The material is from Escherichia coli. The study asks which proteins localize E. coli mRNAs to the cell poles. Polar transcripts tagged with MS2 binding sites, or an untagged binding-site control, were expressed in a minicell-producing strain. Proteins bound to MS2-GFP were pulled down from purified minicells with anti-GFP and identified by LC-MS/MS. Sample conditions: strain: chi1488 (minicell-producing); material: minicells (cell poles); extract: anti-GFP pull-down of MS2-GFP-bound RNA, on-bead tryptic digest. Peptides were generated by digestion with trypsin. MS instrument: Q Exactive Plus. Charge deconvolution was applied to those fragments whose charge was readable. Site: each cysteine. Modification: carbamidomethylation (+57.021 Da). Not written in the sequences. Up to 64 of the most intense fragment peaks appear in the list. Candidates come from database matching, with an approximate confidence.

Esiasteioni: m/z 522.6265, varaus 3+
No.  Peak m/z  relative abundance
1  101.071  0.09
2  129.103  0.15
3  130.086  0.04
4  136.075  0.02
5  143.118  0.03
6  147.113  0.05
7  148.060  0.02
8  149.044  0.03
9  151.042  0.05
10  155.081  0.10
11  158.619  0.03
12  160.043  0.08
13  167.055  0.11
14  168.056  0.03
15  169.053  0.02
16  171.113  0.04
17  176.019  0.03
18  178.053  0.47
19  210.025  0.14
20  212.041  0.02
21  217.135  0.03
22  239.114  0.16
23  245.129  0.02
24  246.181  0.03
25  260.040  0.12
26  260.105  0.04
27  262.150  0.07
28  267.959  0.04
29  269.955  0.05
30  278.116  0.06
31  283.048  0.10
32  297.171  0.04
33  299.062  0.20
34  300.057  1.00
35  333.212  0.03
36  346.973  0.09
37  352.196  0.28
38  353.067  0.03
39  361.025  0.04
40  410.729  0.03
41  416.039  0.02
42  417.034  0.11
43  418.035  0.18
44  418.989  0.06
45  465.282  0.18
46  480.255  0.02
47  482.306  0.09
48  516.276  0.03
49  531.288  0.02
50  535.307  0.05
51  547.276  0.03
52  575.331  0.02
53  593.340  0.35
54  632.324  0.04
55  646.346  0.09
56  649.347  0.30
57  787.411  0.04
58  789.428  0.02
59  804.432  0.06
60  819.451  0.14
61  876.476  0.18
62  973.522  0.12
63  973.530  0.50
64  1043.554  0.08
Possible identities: {"THLLQPGGLNTTSVK": 0.99}
Mass error: +0.2 ppm; Backbone bonds with an ion: 12 of 14; Measured neutral mass: 1564.858 Da
Peak assignments:
  973.530 y10
  593.340 b5
  649.347 y6
  352.196 b3
  876.476 y9
  465.282 b4
  239.114 b2
  129.103 y1-H2O
  819.451 y8
  101.071 immonium Q
  804.432 b8
  147.113 y1
  535.307 y5
  297.171 b5^2
  130.086 y1-NH3
  787.411 b8-NH3
  632.324 y6-NH3
  516.276 b10^2
  246.181 y2
  333.212 y3
  575.331 b5-H2O